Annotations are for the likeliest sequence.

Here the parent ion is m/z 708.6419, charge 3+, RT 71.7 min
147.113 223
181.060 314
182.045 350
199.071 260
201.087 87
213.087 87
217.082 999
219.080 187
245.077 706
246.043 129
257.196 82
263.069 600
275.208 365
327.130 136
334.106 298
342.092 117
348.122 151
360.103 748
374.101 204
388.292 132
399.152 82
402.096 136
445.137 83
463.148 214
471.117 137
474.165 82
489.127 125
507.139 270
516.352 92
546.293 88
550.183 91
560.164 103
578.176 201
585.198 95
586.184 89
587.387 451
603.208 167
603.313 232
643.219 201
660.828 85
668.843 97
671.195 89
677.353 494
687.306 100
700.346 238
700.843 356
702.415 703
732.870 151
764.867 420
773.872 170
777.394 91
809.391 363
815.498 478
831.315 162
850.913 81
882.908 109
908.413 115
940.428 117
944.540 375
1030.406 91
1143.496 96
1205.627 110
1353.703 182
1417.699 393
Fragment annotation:
* 147.11 = y1 +K
* 275.21 = y2 +K
* 388.29 = y3 +I
* 516.35 = y4 +Q
* 587.39 = y5 +A
* 702.42 = y6 +D
* 815.50 = y7 +I
* 944.54 = y8 +E
* 546.29 = y9(2+) +M[Oxidation]
* 1205.63 = y10 +N
* 603.31 = y10(2+)
* 660.83 = y11(2+) +D
* 1417.70 = y12 +P
* 773.87 = y13(2+) +E
* 809.39 = y14(2+) +A
* 882.91 = y15(2+) +M[Oxidation]
* 940.43 = y16(2+) +D
* 245.08 = b2 +DE
* 360.10 = b3 +D
* 507.14 = b4 +M[Oxidation]
* 578.18 = b5 +A
* 257.20 = y2-18
* 1353.70 = y12-64
* 700.35 = y12-18(2+)
* 700.84 = y12-17(2+)
* 764.87 = y13-18(2+)
* 777.39 = y14-64(2+)
* 850.91 = y15-64(2+)
* 342.09 = b3-18
* 489.13 = b4-18
* 560.16 = b5-18
* 643.22 = b6-64
* 217.08 = a2
* 550.18 = a5
* 687.31 = prec-64(3+)
* 201.09 = internal AE
* 213.09 = internal PD
* 219.08 = internal M[Oxidation]A
* 263.07 = internal DM[Oxidation]
* 327.13 = internal PDN
* 334.11 = internal DM[Oxidation]A
* 348.12 = internal M[Oxidation]AE
* 463.15 = internal EDM[Oxidation]A
* 474.17 = internal PDNM[Oxidation]
* 603.21 = internal PDNM[Oxidation]E
Top candidate: DEDM[Oxidation]AEPDNM[Oxidation]EIDAQIKK, 0.99
Calculated mass: 2122.9035 Da
Precursor error: +0.2 ppm
Intensity explained: 79%
Bonds covered: 16 of 17
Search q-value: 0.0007
Precursor neutral mass: 2122.904 Da

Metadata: In terms of species, the sample is from Arabidopsis thaliana. Sample details: material: seedling nuclei; time: 10 days old; genotype: DEK3 T313A-GFP (phospho-null); treatment: GFP immunoprecipitation; extract: anti-GFP pull-down of cross-linked nuclear extract. The proteins had been digested by trypsin. Note that the data were acquired on Q Exactive with HCD fragmentation.